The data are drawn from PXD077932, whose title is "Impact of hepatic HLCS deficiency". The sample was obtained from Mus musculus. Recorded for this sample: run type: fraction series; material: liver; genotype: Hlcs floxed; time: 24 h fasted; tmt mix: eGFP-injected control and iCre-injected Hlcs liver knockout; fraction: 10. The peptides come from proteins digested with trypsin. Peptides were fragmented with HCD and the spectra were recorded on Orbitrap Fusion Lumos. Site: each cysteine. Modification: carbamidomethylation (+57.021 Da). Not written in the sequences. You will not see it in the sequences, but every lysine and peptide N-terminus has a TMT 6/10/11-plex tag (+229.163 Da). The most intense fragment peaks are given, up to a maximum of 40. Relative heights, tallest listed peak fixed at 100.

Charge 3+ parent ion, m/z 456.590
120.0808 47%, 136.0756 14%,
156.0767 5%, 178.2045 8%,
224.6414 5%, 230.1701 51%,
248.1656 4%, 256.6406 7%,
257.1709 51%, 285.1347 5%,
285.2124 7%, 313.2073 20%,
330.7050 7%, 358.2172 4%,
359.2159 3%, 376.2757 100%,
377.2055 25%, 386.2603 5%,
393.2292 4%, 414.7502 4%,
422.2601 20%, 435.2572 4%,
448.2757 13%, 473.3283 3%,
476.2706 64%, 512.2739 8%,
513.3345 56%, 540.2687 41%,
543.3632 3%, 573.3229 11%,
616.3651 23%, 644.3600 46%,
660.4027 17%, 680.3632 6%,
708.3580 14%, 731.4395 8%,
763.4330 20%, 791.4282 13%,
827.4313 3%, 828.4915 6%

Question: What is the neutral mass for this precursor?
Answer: First m/z − 1.00728, then × 3: 1366.748 Da.

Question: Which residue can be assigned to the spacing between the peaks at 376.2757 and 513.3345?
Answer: The gap is 137.0588, which matches histidine (H), residue mass 137.0589.

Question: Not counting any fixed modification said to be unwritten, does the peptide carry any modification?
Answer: Yes, it has oxidation on M1.

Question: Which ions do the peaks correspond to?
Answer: y1 +K = 376.28, y2 +H = 513.33, y2²⁺ = 257.17, y3 +F = 660.40, y3²⁺ = 330.71, y4 +A = 731.44, y5 +P = 828.49, y5²⁺ = 414.75, b1 +M(ox) = 377.21, b2 +Y = 540.27, b4 +PA = 708.36, b2-CH4SO = 476.27, b3-CH4SO = 573.32, b4-CH4SO = 644.36, b5-CH4SO = 791.43, a2 = 512.27, a4 = 680.36, precursor-CH4SO³⁺ = 435.26, FH internal = 285.13, immonium F = 120.08, immonium Y = 136.08, intact tag = 230.17

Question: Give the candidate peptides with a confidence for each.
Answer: M(ox)YPAFHK (near certain)

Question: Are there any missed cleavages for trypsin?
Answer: No missed sites.

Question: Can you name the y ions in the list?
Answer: y1, y2, y3, y4 and y5.

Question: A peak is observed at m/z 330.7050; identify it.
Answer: m/z 330.7050 is labelled y3²⁺, which refers to the last 3 residues (FHK), charge 2+.